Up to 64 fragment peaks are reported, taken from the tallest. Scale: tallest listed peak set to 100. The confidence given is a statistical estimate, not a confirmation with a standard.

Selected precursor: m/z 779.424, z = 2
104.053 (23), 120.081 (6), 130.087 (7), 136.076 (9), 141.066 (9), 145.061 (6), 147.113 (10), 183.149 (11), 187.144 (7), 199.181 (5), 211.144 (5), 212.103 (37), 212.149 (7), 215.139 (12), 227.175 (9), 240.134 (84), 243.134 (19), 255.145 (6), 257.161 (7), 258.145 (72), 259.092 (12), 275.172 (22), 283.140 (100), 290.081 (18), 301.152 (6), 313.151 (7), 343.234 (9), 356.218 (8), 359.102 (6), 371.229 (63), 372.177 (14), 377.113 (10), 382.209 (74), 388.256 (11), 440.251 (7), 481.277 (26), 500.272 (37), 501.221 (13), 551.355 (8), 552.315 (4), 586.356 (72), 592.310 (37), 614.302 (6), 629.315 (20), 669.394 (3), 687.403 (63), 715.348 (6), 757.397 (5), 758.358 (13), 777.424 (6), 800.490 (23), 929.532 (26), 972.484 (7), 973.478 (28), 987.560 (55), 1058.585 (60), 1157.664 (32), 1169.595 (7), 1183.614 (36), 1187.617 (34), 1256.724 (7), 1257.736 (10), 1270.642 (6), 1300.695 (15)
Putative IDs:
1. [Carbamyl]-TILEEEITPTIQK (0.99)
Elemental formula: C68H116N16O25 | Calculated monoisotopic mass: 1556.8298 Da | Share of listed intensity explained: 51% | Cleavages seen: 11 of 12 | Organism: Homo sapiens | Stretches of unproven order: P9-T10
Annotated peaks: 240.134 b(2)-H2O, 258.145 b(2), 586.356 y(5), 371.229 b(3), 687.403 y(6), 500.272 b(4), 1187.617 y(10), 929.532 y(8), 800.490 y(7), 275.172 y(2), 629.315 b(5), 243.134 int. LE, 1300.695 y(11), 372.177 int. LEE, 501.221 int. LEEE, 758.358 b(6), 259.092 int. EE, 215.139 int. IT, 388.256 y(3), 147.113 y(1), 343.234 a(3), 227.175 int. IL, 356.218 int. ILE, 972.484 b(8), 130.087 y(1)-NH3, 187.144 int. IT-CO, 440.251 int. PTIQ, 257.161 y(2)-H2O, 145.061 b(1), 199.181 int. IL-CO, 669.394 y(6)-H2O

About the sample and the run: The sample was taken from Homo sapiens. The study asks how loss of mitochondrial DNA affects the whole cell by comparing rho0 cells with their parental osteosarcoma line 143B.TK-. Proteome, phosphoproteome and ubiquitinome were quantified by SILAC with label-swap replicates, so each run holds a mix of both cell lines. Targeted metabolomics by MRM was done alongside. The sample: material: cells; strain: 143B.TK- and its rho0 derivative (mixed); method: SILAC labelling, Q Exactive; silac mix: rho0 cells versus parental 143B.TK- cells. Digestion enzyme: trypsin. Note that fragmentation was by HCD.